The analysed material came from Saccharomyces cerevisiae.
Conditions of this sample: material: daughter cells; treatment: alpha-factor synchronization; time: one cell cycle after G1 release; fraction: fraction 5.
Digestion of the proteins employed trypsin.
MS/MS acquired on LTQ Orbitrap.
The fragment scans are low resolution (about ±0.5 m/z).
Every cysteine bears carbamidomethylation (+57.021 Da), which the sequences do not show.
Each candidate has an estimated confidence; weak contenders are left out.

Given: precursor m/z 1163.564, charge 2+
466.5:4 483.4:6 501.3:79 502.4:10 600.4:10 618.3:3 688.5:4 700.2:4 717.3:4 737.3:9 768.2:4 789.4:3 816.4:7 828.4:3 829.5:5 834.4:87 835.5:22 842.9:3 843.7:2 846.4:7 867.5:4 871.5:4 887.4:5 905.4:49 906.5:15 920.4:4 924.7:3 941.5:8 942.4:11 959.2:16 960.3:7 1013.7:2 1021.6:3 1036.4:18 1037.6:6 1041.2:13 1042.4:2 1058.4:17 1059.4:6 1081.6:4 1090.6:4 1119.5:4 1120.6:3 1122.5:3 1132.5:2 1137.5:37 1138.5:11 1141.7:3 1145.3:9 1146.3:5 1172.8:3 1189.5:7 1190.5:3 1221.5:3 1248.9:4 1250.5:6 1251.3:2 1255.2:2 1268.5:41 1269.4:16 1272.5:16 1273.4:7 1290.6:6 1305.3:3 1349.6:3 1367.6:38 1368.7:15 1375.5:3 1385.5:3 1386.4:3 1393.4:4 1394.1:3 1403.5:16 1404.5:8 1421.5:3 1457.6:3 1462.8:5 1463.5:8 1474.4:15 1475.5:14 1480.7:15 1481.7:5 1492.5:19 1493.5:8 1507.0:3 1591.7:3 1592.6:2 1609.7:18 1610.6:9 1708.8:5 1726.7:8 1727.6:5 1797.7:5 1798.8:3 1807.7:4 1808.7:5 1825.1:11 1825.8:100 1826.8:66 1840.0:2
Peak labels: y4 at 501.3, y5 at 600.4, y6 at 737.3, y7 at 834.4, y8 at 905.4, y9 at 1036.4, y10 at 1137.5, y11 at 1268.5, y12 at 1367.6, y13 at 1480.7, y14 at 1609.7, y15 at 1708.8, y16^2 at 920.4, b7 at 717.3, b9 at 959.2, b10 at 1058.4, b11 at 1189.5, b12 at 1290.6, b13 at 1421.5, b14 at 1492.5, b16 at 1726.7, b17 at 1825.8, y7-H2O at 816.4, y8-H2O at 887.4, y10-H2O at 1119.5, y11-H2O at 1250.5, y12-H2O at 1349.6, y14-H2O at 1591.7, b7-NH3 at 700.2, b8-H2O at 828.4, b9-H2O at 941.5, b9-NH3 at 942.4, b12-H2O at 1272.5, b13-H2O at 1403.5, b17-H2O at 1807.7, b17-NH3 at 1808.7, y4+i at 502.4, y7+i at 835.5, y8+i at 906.5, b9+i at 960.3, y9+i at 1037.6, b10+i at 1059.4, y10-H2O+i at 1120.6, y10+i at 1138.5, b11+i at 1190.5, y11-H2O+i at 1251.3, y11+i at 1269.4, b12-H2O+i at 1273.4, y12+i at 1368.7, y13+i at 1481.7, b14+i at 1493.5, y14+i at 1610.6, b16+i at 1727.6, b17+i at 1826.8
Suggested sequence: AVNSDMVEIVMTMAPHVPQEK, 0.99
Elemental formula: C99H164N26O32S3
Theoretical neutral mass: 2325.1167 Da
Protein: CUE domain-containing protein CUE4 (CUE4, Q04201)
Protein positions: 73-93
Species: Saccharomyces cerevisiae
Observed mass: 2325.113 Da